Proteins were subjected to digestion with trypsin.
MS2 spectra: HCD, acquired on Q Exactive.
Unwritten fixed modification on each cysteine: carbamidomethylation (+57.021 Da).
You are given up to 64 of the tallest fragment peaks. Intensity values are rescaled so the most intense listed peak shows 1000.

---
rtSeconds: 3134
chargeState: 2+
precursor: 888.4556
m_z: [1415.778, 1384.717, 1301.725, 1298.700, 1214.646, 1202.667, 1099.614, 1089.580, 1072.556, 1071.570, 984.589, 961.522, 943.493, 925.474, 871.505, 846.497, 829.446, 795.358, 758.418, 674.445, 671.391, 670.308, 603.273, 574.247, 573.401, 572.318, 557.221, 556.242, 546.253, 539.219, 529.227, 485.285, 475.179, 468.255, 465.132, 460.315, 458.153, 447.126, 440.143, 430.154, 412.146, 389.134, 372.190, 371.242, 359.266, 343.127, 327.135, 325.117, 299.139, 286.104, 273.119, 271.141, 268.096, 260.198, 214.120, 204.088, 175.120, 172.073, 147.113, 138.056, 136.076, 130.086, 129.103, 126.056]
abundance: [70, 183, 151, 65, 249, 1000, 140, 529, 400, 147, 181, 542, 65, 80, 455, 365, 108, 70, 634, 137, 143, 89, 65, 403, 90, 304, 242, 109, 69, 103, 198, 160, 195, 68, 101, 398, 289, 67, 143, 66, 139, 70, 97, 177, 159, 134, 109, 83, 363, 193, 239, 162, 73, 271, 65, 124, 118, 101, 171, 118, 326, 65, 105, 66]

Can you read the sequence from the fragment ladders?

The precursor, m/z 888.4556 with charge state 2+, has neutral mass 1774.897 Da.

y series, reading in from the C-terminus, initial value water plus a proton (19.018):
y1 147.113: +128.095 = K
y2 260.198: +113.085 = L/I
y3 359.266: +99.068 = V
y4 460.315: +101.049 = T
y5 573.401: +113.086 = L/I
y6 674.445: +101.044 = T
y8 846.497: +172.052 = a gap consistent with D + G
y9 961.522: +115.025 = D
y10 1089.580: +128.058 = Q
y11 1202.667: +113.087 = L/I
y12 1301.725: +99.058 = V
y13 1415.778: +114.053 = N
Gap from the last y ion to MH+: 360.13 = a gap, not read here

From the N-terminus, the b series, with one proton (1.007) as its origin:
b ion 475.179: +474.172 = a gap, not read here
b ion 574.247: +99.068 = V

These singly charged ions give only part of the sequence: [360.13 Da]NVLQD[172.052 Da]TLTVLK. I and L are not distinguished.

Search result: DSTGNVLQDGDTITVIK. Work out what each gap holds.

The gap of 360.13 is DSTG, calculated 360.128.
The gap of 172.052 is GD, calculated 172.048.
Total: 1774.895 Da calculated, 1774.897 Da from the precursor.

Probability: 99%
Peak annotations: 147.113 = y1, 260.198 = y2, 359.266 = y3, 460.315 = y4, 573.401 = y5, 674.445 = y6, 846.497 = y8, 961.522 = y9, 1089.580 = y10, 1202.667 = y11, 1301.725 = y12, 1415.778 = y13, 475.179 = b5, 574.247 = b6, 129.103 = y1-H2O, 130.086 = y1-NH3, 1071.570 = y10-H2O, 1072.556 = y10-NH3, 286.104 = b3-H2O, 343.127 = b4-H2O, 458.153 = b5-NH3, 556.242 = b6-H2O, 557.221 = b6-NH3, 670.308 = b7-NH3, 546.253 = a6, 172.073 = int GN, 214.120 = int NV, 271.141 = int GNV, 273.119 = int TGN, 372.190 = int TGNV, 389.134 = int DGDT
Probable co-eluting peptide: YYSM[Oxidation]DDLLSVSNPVR (2+, m/z 887.92): 175.120 = y1, 327.135 = b2, 371.242 = y3, 485.285 = y4, 572.318 = y5, 758.418 = y7, 871.505 = y8, 984.589 = y9, 1099.614 = y10, 1214.646 = y11